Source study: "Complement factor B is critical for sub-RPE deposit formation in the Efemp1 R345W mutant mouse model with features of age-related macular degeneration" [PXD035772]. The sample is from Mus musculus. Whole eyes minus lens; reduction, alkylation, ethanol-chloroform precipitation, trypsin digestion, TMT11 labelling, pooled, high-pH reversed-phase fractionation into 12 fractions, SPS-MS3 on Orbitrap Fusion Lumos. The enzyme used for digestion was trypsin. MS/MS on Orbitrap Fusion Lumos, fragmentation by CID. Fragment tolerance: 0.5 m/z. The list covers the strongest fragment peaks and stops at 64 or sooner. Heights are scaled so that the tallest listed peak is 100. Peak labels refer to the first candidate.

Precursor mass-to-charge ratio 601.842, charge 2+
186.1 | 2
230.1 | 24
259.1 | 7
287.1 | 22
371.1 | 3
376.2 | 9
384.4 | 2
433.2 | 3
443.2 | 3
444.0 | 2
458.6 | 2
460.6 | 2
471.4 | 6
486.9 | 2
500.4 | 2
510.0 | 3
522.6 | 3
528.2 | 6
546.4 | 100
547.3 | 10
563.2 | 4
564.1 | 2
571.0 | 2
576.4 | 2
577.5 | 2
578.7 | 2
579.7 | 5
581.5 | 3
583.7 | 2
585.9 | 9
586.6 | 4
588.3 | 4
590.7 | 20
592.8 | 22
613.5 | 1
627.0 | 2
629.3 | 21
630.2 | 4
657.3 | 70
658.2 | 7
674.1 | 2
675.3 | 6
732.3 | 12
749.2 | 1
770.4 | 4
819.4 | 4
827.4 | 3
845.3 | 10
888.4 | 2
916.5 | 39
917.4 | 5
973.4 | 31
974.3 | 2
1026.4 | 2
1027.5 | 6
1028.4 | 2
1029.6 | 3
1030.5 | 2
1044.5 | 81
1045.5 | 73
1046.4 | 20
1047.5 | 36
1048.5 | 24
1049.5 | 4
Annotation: 259.1 a1, 287.1 b1, 376.2 y1, 433.2 y2, 443.2 a3, 458.6 y7^2, 528.2 b4, 546.4 y3, 547.3 y3 isotope, 592.8 parent-H2O^2, 629.3 a5, 657.3 b5, 675.3 y4, 732.3 y5, 770.4 b6, 819.4 y6, 827.4 b7, 916.5 y7, 917.4 y7 isotope
Proposed sequence: (tmt)-GPSGEP(ox)GK(tmt) (90%)
Chemical formula: C46[13C]8H89N11[15N]2O17
Intensity explained: 45%
Bonds covered: 7 of 7
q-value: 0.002
Measured neutral mass: 1201.669 Da
Order not fixed by the main ion series: none